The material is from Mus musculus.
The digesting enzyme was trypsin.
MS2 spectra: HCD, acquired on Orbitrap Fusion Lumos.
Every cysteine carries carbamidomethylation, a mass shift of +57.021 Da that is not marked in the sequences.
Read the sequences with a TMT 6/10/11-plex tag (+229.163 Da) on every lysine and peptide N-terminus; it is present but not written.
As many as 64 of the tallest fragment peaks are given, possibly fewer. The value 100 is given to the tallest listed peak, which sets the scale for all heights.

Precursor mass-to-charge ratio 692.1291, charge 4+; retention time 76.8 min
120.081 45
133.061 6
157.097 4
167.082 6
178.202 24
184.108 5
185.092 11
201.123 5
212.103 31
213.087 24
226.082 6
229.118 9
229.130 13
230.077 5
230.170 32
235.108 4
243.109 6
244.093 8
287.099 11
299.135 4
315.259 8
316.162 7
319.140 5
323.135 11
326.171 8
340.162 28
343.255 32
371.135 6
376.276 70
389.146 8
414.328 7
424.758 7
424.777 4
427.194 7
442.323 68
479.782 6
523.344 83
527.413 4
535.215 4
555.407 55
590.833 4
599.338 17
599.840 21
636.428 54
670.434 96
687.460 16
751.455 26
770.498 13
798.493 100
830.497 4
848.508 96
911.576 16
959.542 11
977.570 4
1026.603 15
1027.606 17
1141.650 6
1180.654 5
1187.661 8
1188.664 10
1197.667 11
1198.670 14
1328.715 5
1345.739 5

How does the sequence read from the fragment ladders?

A precursor at m/z 692.1291 with charge 4+ means a neutral mass of 2764.487 Da.

From the C-terminus, the y series, with water plus one proton (19.018) as its origin:
y1 376.276: +357.258 = K(+229.16)
y2 523.344: +147.068 = F
y3 636.428: +113.084 = L/I
y4 751.455: +115.027 = D
y5 848.508: +97.053 = P
y? 1187.661: +339.153 = a gap, left open
Subtract the last y ion from the whole peptide (MH+): 1577.83 = a gap, left open

Reading the b ions from the N-terminus, with a proton (1.007) as the start:
b1 343.255: +342.248 = L/I with the terminal +229.16
b2 442.323: +99.068 = V
b3 555.407: +113.084 = L/I
b4 670.434: +115.027 = D
b5 798.493: +128.059 = Q
b6 911.576: +113.083 = L/I
b7 1026.603: +115.027 = D
b9 1197.667: +171.064 = a gap that may be G + N (this step gives no order)

Joining the ladders at b 1197.667 and y 1187.661: 381.17 = a gap, left open

From these steps alone: LVLDQLD[gap 171.064][gap 381.17][gap 339.153]PDLFK. L = Leu or Ile.

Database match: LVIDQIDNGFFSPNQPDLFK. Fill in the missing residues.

171.064: NG, 171.064 by calculation
381.17: FFS, 381.169 by calculation
339.153: PNQ, 339.154 by calculation
Total: 2764.484 Da calculated, 2764.487 Da from the precursor.

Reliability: high, 99%
Assigned peaks:
376.276: y1
523.344: y2
636.428: y3
751.455: y4
848.508: y5
424.758: y5^2
1187.661: y8
343.255: b1
442.323: b2
555.407: b3
670.434: b4
798.493: b5
911.576: b6
1026.603: b7
1197.667: b9
830.497: y5-H2O
959.542: y6-NH3
479.782: y6-H2O^2
315.259: a1
414.328: a2
527.413: a3
770.498: a5
157.097: internal SP-CO
167.082: internal SP-H2O
184.108: internal PN-CO
185.092: internal SP
201.123: internal ID-CO
212.103: internal PN
213.087: internal PD
229.118: internal ID
230.077: internal DN
235.108: internal FS
243.109: internal NQ
244.093: internal DQ
287.099: internal DNG
299.135: internal SPN
319.140: internal NGF
326.171: internal PDL
340.162: internal PNQ
427.194: internal SPNQ
120.081: immonium F
230.170: tag ion
1027.606: b7 13C
1188.664: y8 13C
1198.670: b9 13C